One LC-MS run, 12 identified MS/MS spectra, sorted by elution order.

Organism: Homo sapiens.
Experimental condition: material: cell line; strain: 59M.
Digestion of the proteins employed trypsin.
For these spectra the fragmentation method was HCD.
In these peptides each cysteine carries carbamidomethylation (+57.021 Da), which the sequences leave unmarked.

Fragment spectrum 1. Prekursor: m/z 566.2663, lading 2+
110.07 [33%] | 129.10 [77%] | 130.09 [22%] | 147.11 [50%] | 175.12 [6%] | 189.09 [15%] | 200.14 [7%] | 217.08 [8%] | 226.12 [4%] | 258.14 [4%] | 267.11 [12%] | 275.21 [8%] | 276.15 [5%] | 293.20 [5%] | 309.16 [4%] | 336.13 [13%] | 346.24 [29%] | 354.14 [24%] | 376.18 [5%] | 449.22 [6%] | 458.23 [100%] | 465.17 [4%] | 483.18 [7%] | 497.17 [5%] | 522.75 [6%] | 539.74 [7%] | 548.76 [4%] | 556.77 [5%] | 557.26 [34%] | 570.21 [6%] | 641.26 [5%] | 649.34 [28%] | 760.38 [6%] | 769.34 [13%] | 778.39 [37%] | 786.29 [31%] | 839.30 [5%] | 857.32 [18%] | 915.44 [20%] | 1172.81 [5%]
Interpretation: SEHETSDAKK
Reliability: 0.99
Formula: C45H74N14O20
Monoisotopic mass: 1130.5204 Da
Taxon: Homo sapiens
Order taken from the database: T5-D7
Peak assignments:
- 110.07: immonium H
- 129.10: y1-H2O
- 130.09: y1-NH3
- 147.11: y1
- 189.09: a2
- 200.14: internal AK
- 217.08: b2
- 267.11: internal EH
- 275.21: y2
- 336.13: b3-H2O
- 346.24: y3
- 354.14: b3
- 449.22: y8-H2O^2
- 458.23: y8^2
- 465.17: b4-H2O
- 483.18: b4
- 522.75: y9^2
- 557.26: parent-H2O^2
- 649.34: y6
- 760.38: y7-H2O
- 778.39: y7
- 786.29: b7
- 857.32: b8
- 915.44: y8

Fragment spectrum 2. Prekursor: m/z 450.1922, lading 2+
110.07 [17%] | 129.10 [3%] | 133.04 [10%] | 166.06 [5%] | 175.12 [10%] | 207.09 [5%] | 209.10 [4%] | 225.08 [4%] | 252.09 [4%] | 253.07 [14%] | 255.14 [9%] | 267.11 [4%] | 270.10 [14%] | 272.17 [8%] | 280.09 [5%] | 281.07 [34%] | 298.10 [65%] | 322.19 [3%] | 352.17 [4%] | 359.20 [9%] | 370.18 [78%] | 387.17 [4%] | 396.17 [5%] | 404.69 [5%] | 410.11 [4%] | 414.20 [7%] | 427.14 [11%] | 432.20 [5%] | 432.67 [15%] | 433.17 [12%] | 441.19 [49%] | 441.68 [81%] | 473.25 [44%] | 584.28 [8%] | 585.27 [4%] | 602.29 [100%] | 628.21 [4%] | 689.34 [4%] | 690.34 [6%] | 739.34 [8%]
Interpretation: CHENSPR
Reliability: 0.99
Formula: C34H54N14O13S
Monoisotopic mass: 898.3715 Da
Taxon: Homo sapiens
Order taken from the database: none
Peak assignments:
- 110.07: immonium H
- 133.04: a1
- 175.12: y1
- 255.14: y2-NH3
- 267.11: internal HE
- 270.10: a2
- 272.17: y2
- 280.09: b2-H2O
- 298.10: b2
- 359.20: y3
- 370.18: y6^2
- 427.14: b3
- 441.19: parent-H2O^2
- 441.68: parent-NH3^2
- 473.25: y4
- 584.28: y5-H2O
- 585.27: y5-NH3
- 602.29: y5
- 628.21: b5
- 739.34: y6

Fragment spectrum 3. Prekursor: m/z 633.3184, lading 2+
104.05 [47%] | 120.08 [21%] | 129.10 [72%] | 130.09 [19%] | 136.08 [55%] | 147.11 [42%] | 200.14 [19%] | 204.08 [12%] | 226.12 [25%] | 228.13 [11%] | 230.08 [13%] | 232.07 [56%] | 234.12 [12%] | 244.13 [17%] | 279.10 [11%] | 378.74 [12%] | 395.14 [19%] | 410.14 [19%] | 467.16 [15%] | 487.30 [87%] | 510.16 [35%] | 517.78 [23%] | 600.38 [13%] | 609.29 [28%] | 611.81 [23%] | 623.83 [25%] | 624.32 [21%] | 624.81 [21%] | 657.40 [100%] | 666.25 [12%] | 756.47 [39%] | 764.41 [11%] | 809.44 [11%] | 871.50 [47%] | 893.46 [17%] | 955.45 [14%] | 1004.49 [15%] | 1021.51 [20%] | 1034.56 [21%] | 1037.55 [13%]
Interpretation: (+43.01)-GMYDVGLPSRK
Reliability: 0.99
Formula: C54H88N16O17S
Monoisotopic mass: 1264.6234 Da
Taxon: Homo sapiens
Order taken from the database: G1-M2, P8-R10
Peak assignments:
- 104.05: immonium M
- 129.10: y1-H2O
- 130.09: y1-NH3
- 136.08: immonium Y
- 147.11: y1
- 204.08: a2
- 232.07: b2
- 279.10: internal YD
- 378.74: y7^2
- 395.14: b3
- 410.14: internal MYD
- 487.30: y4
- 510.16: b4
- 517.78: y9^2
- 600.38: y5
- 624.81: parent-NH3^2
- 657.40: y6
- 666.25: b6
- 756.47: y7
- 871.50: y8
- 1034.56: y9

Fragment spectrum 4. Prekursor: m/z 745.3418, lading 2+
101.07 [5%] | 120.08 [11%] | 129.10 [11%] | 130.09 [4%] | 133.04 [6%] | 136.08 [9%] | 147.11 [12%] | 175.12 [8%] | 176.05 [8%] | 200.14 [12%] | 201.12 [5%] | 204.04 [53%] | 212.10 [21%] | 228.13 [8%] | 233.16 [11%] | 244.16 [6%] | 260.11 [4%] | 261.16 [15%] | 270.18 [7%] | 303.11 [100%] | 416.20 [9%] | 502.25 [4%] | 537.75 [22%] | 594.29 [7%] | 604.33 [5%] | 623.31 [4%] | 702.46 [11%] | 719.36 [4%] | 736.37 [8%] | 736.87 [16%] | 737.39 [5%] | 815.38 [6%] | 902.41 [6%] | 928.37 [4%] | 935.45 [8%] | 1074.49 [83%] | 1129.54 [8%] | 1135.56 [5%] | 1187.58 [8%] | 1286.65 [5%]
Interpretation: (+43.01)-CVLPEEDSGELAK
Reliability: 0.99
Formula: C61H100N16O25S
Monoisotopic mass: 1488.6766 Da
Taxon: Homo sapiens
Order taken from the database: P4-E6, S8-A12
Peak assignments:
- 129.10: y1-H2O
- 130.09: y1-NH3
- 133.04: immonium C(cam)
- 147.11: y1
- 176.05: a1
- 200.14: y2-H2O
- 201.12: y2-NH3
- 204.04: b1
- 303.11: b2
- 416.20: b3
- 537.75: y10^2
- 594.29: y11^2
- 604.33: y6
- 719.36: y7
- 1074.49: y10
- 1187.58: y11
- 1286.65: y12

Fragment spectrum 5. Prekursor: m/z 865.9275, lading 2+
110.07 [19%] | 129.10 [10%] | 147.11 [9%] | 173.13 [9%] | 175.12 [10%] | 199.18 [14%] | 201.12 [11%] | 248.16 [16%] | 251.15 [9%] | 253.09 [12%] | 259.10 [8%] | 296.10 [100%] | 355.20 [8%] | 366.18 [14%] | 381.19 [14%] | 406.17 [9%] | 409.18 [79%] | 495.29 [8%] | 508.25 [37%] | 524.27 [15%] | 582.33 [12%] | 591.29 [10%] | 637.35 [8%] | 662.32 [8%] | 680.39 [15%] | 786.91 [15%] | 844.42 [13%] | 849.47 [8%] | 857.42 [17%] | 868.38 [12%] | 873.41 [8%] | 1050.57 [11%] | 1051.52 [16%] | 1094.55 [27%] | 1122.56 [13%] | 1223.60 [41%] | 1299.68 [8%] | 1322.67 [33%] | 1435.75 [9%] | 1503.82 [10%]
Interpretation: (+43.01)-DHLVTAYNHLFETK
Reliability: 0.99
Formula: C78H115N21O24
Monoisotopic mass: 1729.8424 Da
Taxon: Homo sapiens
Order taken from the database: Y7-H9, F11-E12
Peak assignments:
- 110.07: immonium H
- 129.10: y1-H2O
- 147.11: y1
- 173.13: internal VT-CO
- 201.12: internal VT
- 248.16: y2
- 251.15: internal HL
- 296.10: b2
- 381.19: a3
- 409.18: b3
- 508.25: b4
- 524.27: y4
- 591.29: b5-H2O
- 637.35: y5
- 662.32: b6-H2O
- 786.91: y13^2
- 857.42: parent-NH3^2
- 1051.52: y8
- 1122.56: y9
- 1223.60: y10
- 1322.67: y11
- 1435.75: y12

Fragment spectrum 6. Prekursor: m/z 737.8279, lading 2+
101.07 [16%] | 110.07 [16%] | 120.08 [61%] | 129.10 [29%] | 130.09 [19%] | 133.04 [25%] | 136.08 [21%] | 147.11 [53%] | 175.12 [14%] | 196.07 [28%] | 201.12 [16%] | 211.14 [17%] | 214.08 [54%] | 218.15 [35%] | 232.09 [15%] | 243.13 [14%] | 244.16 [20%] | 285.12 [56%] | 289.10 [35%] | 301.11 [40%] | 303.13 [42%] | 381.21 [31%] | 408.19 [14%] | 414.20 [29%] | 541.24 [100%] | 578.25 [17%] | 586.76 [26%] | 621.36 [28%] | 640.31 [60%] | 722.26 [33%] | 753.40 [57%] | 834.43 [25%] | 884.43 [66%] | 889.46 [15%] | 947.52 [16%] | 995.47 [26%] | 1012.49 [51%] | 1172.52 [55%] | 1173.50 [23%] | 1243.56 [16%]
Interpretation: (+43.01)-STACQMLVCYAK
Reliability: 0.99
Formula: C60H99N17O20S3
Monoisotopic mass: 1473.6414 Da
Taxon: Homo sapiens
Order taken from the database: S1-T2
Peak assignments:
- 101.07: immonium Q
- 129.10: y1-H2O
- 130.09: y1-NH3
- 133.04: immonium C(cam)
- 136.08: immonium Y
- 147.11: y1
- 201.12: y2-NH3
- 214.08: b2-H2O
- 218.15: y2
- 232.09: b2
- 285.12: b3-H2O
- 289.10: internal CQ
- 303.13: b3
- 381.21: y3
- 541.24: y4
- 578.25: y9-NH3^2
- 586.76: y9^2
- 640.31: y5
- 722.26: b6
- 753.40: y6
- 884.43: y7
- 995.47: y8-NH3
- 1012.49: y8
- 1172.52: y9
- 1243.56: y10

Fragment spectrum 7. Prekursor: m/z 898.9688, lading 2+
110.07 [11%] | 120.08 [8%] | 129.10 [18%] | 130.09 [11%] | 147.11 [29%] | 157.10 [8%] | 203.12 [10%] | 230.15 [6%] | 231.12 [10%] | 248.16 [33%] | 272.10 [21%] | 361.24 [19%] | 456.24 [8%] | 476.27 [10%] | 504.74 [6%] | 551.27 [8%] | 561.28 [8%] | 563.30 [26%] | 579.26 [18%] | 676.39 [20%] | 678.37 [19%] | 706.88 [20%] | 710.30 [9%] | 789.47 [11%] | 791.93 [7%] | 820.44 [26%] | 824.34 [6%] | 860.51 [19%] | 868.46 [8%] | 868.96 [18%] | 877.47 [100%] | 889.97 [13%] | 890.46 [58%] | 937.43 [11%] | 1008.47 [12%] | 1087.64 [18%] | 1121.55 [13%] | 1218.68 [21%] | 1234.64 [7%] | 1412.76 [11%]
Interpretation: (+43.01)-NGGLGHMNIALLSDLTK
Reliability: 0.99
Formula: C76H129N23O25S
Monoisotopic mass: 1795.9251 Da
Taxon: Homo sapiens
Order taken from the database: none
Peak assignments:
- 110.07: immonium H
- 129.10: y1-H2O
- 130.09: y1-NH3
- 147.11: y1
- 230.15: y2-H2O
- 248.16: y2
- 272.10: b3
- 361.24: y3
- 476.27: y4
- 504.74: b10^2
- 551.27: a6
- 561.28: b11^2
- 563.30: y5
- 579.26: b6
- 676.39: y6
- 678.37: y12^2
- 706.88: y13^2
- 710.30: b7
- 789.47: y7
- 791.93: y15^2
- 820.44: y16^2
- 824.34: b8
- 860.51: y8
- 889.97: parent-H2O^2
- 890.46: parent-NH3^2
- 937.43: b9
- 1008.47: b10
- 1087.64: y10
- 1121.55: b11
- 1218.68: y11
- 1234.64: b12
- 1412.76: y13

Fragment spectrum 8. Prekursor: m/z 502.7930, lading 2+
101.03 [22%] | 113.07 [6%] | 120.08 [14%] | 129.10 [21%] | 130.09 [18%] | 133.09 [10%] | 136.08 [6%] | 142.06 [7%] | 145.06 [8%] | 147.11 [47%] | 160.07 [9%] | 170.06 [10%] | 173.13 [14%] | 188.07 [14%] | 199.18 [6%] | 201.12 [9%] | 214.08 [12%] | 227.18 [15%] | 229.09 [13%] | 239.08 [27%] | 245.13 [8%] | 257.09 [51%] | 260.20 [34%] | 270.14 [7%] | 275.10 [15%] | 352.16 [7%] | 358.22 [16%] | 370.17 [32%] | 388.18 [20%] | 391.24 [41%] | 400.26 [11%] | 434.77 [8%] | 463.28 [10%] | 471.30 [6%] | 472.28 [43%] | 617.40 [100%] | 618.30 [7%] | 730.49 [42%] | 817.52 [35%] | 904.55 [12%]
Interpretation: (+43.01)-GSSLLLMLK
Reliability: 0.99
Formula: C44H81N11O13S
Monoisotopic mass: 1003.5736 Da
Taxon: Homo sapiens
Order taken from the database: none
Peak assignments:
- 101.03: b1
- 129.10: y1-H2O
- 130.09: y1-NH3
- 147.11: y1
- 160.07: a2
- 170.06: b2-H2O
- 173.13: internal SL-CO
- 188.07: b2
- 199.18: internal LL-CO
- 201.12: internal SL
- 227.18: internal LL
- 245.13: internal LM
- 257.09: b3-H2O
- 260.20: y2
- 275.10: b3
- 358.22: internal LLM
- 370.17: b4-H2O
- 388.18: b4
- 391.24: y3
- 400.26: y7-H2O^2
- 471.30: internal LLLM
- 617.40: y5
- 730.49: y6
- 817.52: y7
- 904.55: y8

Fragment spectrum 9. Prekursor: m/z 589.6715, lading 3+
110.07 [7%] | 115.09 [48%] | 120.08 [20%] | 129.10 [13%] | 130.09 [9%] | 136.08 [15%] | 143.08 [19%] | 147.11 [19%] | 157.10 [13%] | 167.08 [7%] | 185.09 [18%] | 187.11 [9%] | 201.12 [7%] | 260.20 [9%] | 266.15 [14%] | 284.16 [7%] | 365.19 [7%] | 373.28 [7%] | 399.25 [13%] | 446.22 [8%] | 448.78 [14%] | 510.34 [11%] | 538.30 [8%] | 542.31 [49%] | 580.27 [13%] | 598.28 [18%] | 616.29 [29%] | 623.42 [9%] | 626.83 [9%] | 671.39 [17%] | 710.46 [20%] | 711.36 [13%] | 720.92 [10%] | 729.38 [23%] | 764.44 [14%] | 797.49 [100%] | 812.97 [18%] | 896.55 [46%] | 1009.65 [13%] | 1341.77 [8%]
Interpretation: (+43.01)-VPSVSSSALVSSLHLLK
Reliability: 0.99
Formula: C78H135N21O25
Monoisotopic mass: 1765.9938 Da
Taxon: Homo sapiens
Order taken from the database: S5-L9
Peak assignments:
- 110.07: immonium H
- 115.09: a1
- 129.10: y1-H2O
- 130.09: y1-NH3
- 143.08: b1
- 147.11: y1
- 157.10: internal PS-CO
- 167.08: internal PS-H2O
- 185.09: internal PS
- 187.11: internal SV
- 201.12: internal SL
- 260.20: y2
- 266.15: internal PSV-H2O
- 284.16: internal PSV
- 373.28: y3
- 399.25: y7^2
- 448.78: y8^2
- 510.34: y4
- 542.31: y16^3
- 623.42: y5
- 671.39: y13^2
- 710.46: y6
- 720.92: y14^2
- 764.44: y15^2
- 797.49: y7
- 812.97: y16^2
- 896.55: y8
- 1341.77: y13

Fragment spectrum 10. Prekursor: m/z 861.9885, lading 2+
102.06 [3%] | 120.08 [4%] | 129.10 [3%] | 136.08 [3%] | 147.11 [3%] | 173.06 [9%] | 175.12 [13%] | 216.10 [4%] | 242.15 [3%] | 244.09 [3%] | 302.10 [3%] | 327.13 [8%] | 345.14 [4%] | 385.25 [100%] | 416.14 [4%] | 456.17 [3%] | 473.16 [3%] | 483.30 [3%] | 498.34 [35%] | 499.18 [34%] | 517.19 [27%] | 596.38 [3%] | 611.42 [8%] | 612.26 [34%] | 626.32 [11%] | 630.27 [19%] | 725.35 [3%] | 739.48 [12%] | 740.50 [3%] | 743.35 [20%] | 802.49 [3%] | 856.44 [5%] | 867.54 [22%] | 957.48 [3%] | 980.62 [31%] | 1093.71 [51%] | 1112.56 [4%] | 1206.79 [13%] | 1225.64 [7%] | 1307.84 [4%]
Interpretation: (+43.01)-EENTIILQQLLPLR
Reliability: 0.99
Formula: C76H131N21O24
Monoisotopic mass: 1721.9676 Da
Taxon: Homo sapiens
Order taken from the database: P12-L13
Peak assignments:
- 102.06: immonium E
- 173.06: b1
- 175.12: y1
- 216.10: internal NT
- 242.15: internal LQ
- 244.09: internal EN
- 302.10: b2
- 327.13: internal ENT-H2O
- 345.14: internal ENT
- 385.25: y3
- 416.14: b3
- 498.34: y4
- 499.18: b4-H2O
- 517.19: b4
- 611.42: y5
- 612.26: b5-H2O
- 630.27: b5
- 725.35: b6-H2O
- 739.48: y6
- 743.35: b6
- 856.44: b7
- 867.54: y7
- 980.62: y8
- 1093.71: y9
- 1112.56: b9
- 1206.79: y10
- 1225.64: b10
- 1307.84: y11

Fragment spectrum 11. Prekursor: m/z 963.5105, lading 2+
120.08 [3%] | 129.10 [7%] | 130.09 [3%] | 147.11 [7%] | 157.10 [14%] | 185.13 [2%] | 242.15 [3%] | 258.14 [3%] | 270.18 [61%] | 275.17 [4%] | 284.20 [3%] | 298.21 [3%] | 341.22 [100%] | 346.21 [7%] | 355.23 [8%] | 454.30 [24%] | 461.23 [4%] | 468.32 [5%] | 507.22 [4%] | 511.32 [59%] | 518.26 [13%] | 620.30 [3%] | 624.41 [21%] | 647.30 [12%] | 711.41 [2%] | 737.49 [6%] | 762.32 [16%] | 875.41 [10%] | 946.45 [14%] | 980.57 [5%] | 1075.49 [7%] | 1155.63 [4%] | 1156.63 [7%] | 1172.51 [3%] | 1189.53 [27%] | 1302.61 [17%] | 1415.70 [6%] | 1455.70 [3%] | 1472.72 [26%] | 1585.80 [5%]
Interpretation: (+43.01)-ILAIGLINEALDEGDAQK
Reliability: 0.99
Formula: C83H140N22O30
Monoisotopic mass: 1925.0106 Da
Taxon: Homo sapiens
Order taken from the database: none
Peak assignments:
- 129.10: a1
- 130.09: y1-NH3
- 147.11: y1
- 157.10: b1
- 185.13: internal LA
- 242.15: internal AIG
- 258.14: y2-NH3
- 270.18: b2
- 275.17: y2
- 284.20: internal IGL
- 298.21: internal LAI
- 341.22: b3
- 346.21: y3
- 355.23: internal LAIG
- 454.30: b4
- 461.23: y4
- 511.32: b5
- 518.26: y5
- 624.41: b6
- 647.30: y6
- 737.49: b7
- 762.32: y7
- 875.41: y8
- 946.45: y9
- 980.57: b9
- 1075.49: y10
- 1172.51: y11-NH3
- 1189.53: y11
- 1302.61: y12
- 1415.70: y13
- 1455.70: y14-NH3
- 1472.72: y14
- 1585.80: y15

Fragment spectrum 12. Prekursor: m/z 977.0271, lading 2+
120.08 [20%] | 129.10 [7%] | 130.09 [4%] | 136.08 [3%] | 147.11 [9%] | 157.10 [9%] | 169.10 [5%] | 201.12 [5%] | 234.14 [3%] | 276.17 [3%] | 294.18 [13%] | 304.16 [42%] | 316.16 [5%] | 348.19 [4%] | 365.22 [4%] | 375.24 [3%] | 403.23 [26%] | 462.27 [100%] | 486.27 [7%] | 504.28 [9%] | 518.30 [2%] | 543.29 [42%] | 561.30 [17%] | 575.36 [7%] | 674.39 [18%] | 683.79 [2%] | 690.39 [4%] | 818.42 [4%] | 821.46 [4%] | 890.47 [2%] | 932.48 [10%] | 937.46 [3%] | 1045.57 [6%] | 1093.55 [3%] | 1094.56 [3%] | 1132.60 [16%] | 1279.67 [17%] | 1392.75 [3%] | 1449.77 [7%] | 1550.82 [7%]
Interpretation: (+43.01)-LFVTGLFSLNQDIPAFK
Reliability: 0.99
Formula: C93H141N21O25
Monoisotopic mass: 1952.0407 Da
Taxon: Homo sapiens
Order taken from the database: N10-Q11
Peak assignments:
- 120.08: immonium F
- 129.10: a1
- 130.09: y1-NH3
- 147.11: y1
- 157.10: b1
- 169.10: internal PA
- 201.12: internal VT
- 276.17: a2
- 294.18: y2
- 304.16: b2
- 316.16: internal PAF
- 348.19: y3-NH3
- 365.22: y3
- 375.24: a3
- 403.23: b3
- 462.27: y4
- 486.27: b4-H2O
- 504.28: b4
- 543.29: b5-H2O
- 561.30: b5
- 575.36: y5
- 674.39: b6
- 690.39: y6
- 821.46: b7
- 890.47: b8-H2O
- 932.48: y8
- 1045.57: y9
- 1132.60: y10
- 1279.67: y11
- 1392.75: y12
- 1449.77: y13
- 1550.82: y14